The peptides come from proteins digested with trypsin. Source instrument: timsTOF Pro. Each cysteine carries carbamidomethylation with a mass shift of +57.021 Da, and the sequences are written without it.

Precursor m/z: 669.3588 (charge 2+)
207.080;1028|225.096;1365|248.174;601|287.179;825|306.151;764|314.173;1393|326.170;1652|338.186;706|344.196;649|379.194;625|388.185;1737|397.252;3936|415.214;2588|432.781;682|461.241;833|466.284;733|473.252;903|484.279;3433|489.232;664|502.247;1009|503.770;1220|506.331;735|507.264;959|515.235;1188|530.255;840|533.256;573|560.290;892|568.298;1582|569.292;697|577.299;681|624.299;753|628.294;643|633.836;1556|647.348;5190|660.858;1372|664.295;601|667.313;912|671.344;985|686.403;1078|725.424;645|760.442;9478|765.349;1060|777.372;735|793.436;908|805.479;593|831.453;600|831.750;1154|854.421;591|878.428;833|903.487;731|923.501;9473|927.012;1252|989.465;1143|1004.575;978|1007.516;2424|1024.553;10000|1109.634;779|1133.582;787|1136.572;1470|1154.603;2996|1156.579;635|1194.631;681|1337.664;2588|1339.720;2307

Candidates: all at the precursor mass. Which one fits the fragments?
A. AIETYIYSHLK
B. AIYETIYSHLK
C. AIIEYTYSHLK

Option A.

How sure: very strong, 99%
Peaks accounted for: 1024.55 (y8), 760.44 (y6), 923.50 (y7), 647.35 (y5), 397.25 (y3), 484.28 (y4), 415.21 (b4), 1007.52 (y8-NH3), 568.30 (y9-H2O^2+), 633.84 (y10^2+), 1136.57 (y9-NH3), 314.17 (b3), 660.86 (parent-NH3^2+), 225.10 (SH internal), 503.77 (y8-H2O^2+), 466.28 (y4-H2O), 577.30 (y9^2+), 854.42 (b7)